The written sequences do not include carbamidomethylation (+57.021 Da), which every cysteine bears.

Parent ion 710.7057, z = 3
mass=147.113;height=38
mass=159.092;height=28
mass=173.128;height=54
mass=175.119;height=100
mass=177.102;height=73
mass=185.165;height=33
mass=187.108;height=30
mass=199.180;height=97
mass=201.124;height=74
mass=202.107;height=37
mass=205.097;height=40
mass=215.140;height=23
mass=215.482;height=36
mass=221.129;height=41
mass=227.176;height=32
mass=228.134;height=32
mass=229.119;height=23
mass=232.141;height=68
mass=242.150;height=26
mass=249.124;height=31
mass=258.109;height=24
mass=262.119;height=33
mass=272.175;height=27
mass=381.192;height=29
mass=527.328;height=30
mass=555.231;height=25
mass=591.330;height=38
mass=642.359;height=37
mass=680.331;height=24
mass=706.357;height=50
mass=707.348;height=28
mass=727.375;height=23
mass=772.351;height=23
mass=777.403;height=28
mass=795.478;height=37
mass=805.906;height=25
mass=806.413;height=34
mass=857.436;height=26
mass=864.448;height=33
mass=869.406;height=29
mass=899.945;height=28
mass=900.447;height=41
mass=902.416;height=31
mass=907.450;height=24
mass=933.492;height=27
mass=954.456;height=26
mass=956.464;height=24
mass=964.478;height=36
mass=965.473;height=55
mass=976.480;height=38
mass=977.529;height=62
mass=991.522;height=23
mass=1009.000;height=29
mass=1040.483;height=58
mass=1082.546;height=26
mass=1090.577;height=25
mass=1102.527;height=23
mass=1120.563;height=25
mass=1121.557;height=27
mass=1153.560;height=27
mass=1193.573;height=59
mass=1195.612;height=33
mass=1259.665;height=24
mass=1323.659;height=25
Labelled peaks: 175.119 -> y1; 591.330 -> y5; 706.357 -> y6; 869.406 -> y7; 1040.483 -> y9; 1153.560 -> y10; 1323.659 -> y12; 965.473 -> y17++; 1009.000 -> y18++; 201.124 -> b2; 864.448 -> b8; 977.529 -> b9; 527.328 -> y5-CH4SO; 976.480 -> y9-CH4SO; 1259.665 -> y12-CH4SO; 907.450 -> y16-NH3++; 933.492 -> y17-CH4SO++; 173.128 -> a2
Putative peptide: LSVEQLHGIIGNYDGM(+15.99)VIR
ID confidence: near certain
Chemical formula: C93H152N26O29S
Theoretical neutral mass: 2129.0939 Da
Mass error: +0.6 ppm
Explained intensity: 34%
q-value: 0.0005
Measured neutral mass: 2129.095 Da

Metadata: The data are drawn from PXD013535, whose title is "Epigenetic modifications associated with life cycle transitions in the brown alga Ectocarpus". Material from Ectocarpus siliculosus was analysed. Digestion was done with trypsin. Spectra from Q Exactive HF-X, fragmentation method HCD.